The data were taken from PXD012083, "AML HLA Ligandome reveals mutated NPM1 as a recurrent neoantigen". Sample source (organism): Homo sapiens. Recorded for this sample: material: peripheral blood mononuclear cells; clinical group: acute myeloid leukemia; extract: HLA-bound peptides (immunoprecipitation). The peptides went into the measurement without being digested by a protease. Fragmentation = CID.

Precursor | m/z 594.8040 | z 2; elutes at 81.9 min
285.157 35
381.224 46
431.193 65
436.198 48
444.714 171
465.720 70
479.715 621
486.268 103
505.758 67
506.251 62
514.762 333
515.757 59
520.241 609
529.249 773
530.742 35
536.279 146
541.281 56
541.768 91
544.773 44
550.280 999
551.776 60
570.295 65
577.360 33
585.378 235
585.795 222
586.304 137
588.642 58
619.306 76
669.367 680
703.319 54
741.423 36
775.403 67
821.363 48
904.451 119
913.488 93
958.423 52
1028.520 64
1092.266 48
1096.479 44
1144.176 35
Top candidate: ANVERVPFDAA
Conf.: 99%
Error: -0.0 ppm
Explained intensity: 56%
Bonds covered: 7 of 10
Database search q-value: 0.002
Measured neutral mass: 1187.593 Da
Order not fixed by the main ion series: A1-V3, P7-F8
Fragment assignments:
b3 285.157
int PFDA 431.193
b9-H2O++ 505.758
b9-NH3++ 506.251
b9++ 514.762
y5 520.241
b10-H2O++ 541.281
b10-NH3++ 541.768
b10++ 550.280
b5 570.295
precursor-H2O++ 585.795
y6 619.306
b6 669.367
y7 775.403
y8 904.451
b8 913.488
b9 1028.520